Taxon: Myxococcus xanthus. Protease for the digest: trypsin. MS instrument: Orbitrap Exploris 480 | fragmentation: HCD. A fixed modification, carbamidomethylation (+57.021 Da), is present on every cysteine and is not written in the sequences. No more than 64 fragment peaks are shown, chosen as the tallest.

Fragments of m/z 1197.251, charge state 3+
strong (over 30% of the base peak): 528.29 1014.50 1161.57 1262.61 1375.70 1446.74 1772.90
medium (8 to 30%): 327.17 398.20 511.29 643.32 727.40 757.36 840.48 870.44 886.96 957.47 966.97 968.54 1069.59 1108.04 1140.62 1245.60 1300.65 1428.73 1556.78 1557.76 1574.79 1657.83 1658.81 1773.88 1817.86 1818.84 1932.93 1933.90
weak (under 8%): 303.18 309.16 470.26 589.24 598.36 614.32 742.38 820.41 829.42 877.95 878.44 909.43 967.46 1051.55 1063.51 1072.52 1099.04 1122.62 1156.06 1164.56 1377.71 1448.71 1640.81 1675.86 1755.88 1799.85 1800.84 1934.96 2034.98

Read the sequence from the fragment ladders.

The precursor has m/z 1197.251 and charge 3+, which gives a neutral mass of 3588.731 Da.

y-ion series, C-terminus onward, starting at 19.018 (water plus a proton):
y2 303.18: +284.16 = a mass that would fit Q + R
y4 528.29: +225.11 = a mass that would fit P + Q
y5 643.32: +115.03 = D
y6 757.36: +114.04 = N
y7 870.44: +113.08 = L/I
y8 957.47: +87.03 = S
y9 1014.50: +57.03 = G
y10 1161.57: +147.07 = F
y11 1262.61: +101.04 = T
y12 1375.70: +113.09 = L/I
y13 1446.74: +71.04 = A
y14 1574.79: +128.05 = Q
y15 1675.86: +101.07 = T
y16 1772.90: +97.04 = P
y17 1932.93: +160.03 = C(+57.02)
Last y -> MH+ (whole peptide): 1656.81 = a stretch that the mass alone does not identify

b series, N-terminal end first, starting from the mass of a proton (1.007):
b? 470.26: +469.25 = a stretch that the mass alone does not identify
b? 598.36: +128.10 = K
b? 727.40: +129.04 = E
b? 840.48: +113.08 = L/I
b? 968.54: +128.06 = Q
b? 1069.59: +101.05 = T
b? 1140.62: +71.03 = A
b? 1300.65: +160.03 = C(+57.02)
b? 1428.73: +128.08 = Q
b? 1556.78: +128.05 = Q
b? 1657.83: +101.05 = T
b? 1817.86: +160.03 = C(+57.02)

Result: <gap 469.25>KELQTACQQTCPTQALTFGSLND<gap 225.11><gap 284.16>, incomplete where a mass is shown. Each L may be isoleucine.

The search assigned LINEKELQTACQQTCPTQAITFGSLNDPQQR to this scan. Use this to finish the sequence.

LINE accounts for the 469.25 gap (calc. 469.254).
PQ accounts for the 225.11 gap (calc. 225.111).
QR accounts for the 284.16 gap (calc. 284.160).
Total: 3588.730 Da calculated, 3588.731 Da from the precursor.

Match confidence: 0.99
What each peak is: 303.18 -> y2, 309.16 -> internal PTQ-H2O, 327.17 -> internal PTQ, 398.20 -> internal PTQA, 470.26 -> b4, 511.29 -> internal PTQAI, 528.29 -> y4, 598.36 -> b5, 643.32 -> y5, 727.40 -> b6, 757.36 -> y6, 820.41 -> b14-H2O²⁺, 829.42 -> b14²⁺, 840.48 -> b7, 870.44 -> y7, 877.95 -> y16-H2O²⁺, 878.44 -> y16-NH3²⁺, 886.96 -> y16²⁺, 909.43 -> b15²⁺, 957.47 -> y8, 966.97 -> y17²⁺, 968.54 -> b8, 1014.50 -> y9, 1063.51 -> b18-H2O²⁺, 1069.59 -> b9, 1072.52 -> b18²⁺, 1099.04 -> b19-H2O²⁺, 1108.04 -> b19²⁺, 1122.62 -> b10-H2O, 1140.62 -> b10, 1156.06 -> b20-NH3²⁺, 1161.57 -> y10, 1164.56 -> b20²⁺, 1245.60 -> y11-NH3, 1262.61 -> y11, 1300.65 -> b11, 1375.70 -> y12, 1428.73 -> b12, 1446.74 -> y13, 1556.78 -> b13, 1557.76 -> y14-NH3, 1574.79 -> y14, 1640.81 -> b14-NH3, 1657.83 -> b14, 1658.81 -> y15-NH3, 1675.86 -> y15, 1755.88 -> y16-NH3, 1772.90 -> y16, 1799.85 -> b15-H2O, 1800.84 -> b15-NH3, 1817.86 -> b15, 1932.93 -> y17